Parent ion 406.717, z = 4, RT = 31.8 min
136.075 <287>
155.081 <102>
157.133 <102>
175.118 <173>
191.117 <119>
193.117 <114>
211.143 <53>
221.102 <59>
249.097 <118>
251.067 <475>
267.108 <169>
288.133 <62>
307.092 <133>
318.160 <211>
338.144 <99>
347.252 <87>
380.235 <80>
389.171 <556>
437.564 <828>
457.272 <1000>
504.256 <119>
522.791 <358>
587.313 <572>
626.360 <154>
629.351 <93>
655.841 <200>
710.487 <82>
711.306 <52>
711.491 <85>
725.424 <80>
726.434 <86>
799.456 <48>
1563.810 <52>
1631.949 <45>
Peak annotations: 175.118 is y1 +R | 380.235 is y6^2 | 457.272 is y8^2 +PG | 522.791 is y9^2 +M | 587.313 is y10^2 +E | 655.841 is y11^2 +H | 437.564 is y11^3 | 504.256 is y13^3 +AE | 711.306 is b6 | 629.351 is y5-17 | 799.456 is y7-17 | 157.133 is a2 | 155.081 is int PG | 249.097 is int EH-18 | 267.108 is int EH | 338.144 is int AEH
Candidates:
* LAEHEMPGLMALRR [99%]
Modified residues: none
Chemical formula: C69H118N22O19S2
Theoretical neutral mass: 1622.8385 Da
Matched intensity: 60%
Bond coverage: 7 of 13
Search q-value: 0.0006
From protein: Adenosylhomocysteinase (ahcY, A4ZHR8)
Location: 31-44
Species: Mycolicibacterium smegmatis
Neutral mass: 1622.839 Da
Order taken from the database: A2-E3, P7-G8, L9-R13

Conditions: Taxon: Mycolicibacterium smegmatis. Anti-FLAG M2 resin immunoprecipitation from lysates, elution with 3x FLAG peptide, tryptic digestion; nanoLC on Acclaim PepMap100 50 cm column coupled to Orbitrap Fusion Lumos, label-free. Conditions of this sample: material: cells; genotype: CarD-FLAG; treatment: anhydrotetracycline induction; dose: 1 ng/mL anhydrotetracycline; time: exponential phase (6 h); medium: Middlebrook 7H9 with 0.2% glycerol and 0.05% Tween 80; extract: anti-FLAG immunoprecipitation eluate. Protease used: trypsin. Spectra were recorded on Orbitrap Fusion Lumos using HCD fragmentation.